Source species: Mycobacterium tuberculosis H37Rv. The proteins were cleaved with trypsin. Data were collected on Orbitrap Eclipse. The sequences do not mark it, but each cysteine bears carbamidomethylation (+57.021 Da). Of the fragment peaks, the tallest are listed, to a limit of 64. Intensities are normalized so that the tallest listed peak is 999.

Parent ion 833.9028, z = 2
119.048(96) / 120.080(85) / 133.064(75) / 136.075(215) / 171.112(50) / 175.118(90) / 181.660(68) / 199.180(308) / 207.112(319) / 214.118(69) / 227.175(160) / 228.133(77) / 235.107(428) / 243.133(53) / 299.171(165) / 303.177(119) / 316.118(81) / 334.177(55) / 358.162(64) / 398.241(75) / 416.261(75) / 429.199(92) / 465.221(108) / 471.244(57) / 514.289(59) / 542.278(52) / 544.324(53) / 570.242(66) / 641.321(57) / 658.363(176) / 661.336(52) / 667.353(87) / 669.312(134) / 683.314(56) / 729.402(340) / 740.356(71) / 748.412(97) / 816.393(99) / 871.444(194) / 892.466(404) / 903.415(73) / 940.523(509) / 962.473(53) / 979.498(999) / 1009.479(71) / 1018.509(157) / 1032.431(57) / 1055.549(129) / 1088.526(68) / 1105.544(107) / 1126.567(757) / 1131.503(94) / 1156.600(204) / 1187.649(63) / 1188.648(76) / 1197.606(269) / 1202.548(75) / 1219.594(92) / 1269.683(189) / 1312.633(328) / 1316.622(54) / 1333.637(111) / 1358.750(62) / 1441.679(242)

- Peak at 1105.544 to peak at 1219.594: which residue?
  The gap amounts to 114.050; the matching residue is asparagine (N) at residue mass 114.043.

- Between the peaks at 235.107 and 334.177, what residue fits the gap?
  Measured gap 99.070 versus residue mass 99.068: a match to valine (V).

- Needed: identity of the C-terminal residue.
  L/I, that is, leucine or isoleucine.

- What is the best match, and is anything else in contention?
  YAVNNSFGFGGHNVAL
P(correct): 99%

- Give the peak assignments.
  667.353: y7, 871.444: y9, 1018.509: y10, 1105.544: y11, 1219.594: y12, 1333.637: y13, 235.107: b2, 334.177: b3, 683.314: b13^2+, 398.241: y4-18, 1088.526: y11-17, 1202.548: y12-17, 1316.622: y13-17, 207.112: a2, 120.080: F immonium, 136.075: Y immonium

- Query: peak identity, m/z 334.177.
  The m/z 334.177 peak is b3, meaning the first 3 residues (YAV), charge 1+.

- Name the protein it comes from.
  3-oxoacyl-[acyl-carrier-protein] synthase 1 (kasA, P9WQD9), residues 396 to 411.

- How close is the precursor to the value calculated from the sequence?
  That is an error of +0.7 ppm, since the calculated m/z is 833.9023.

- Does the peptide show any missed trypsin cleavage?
  Count: 0.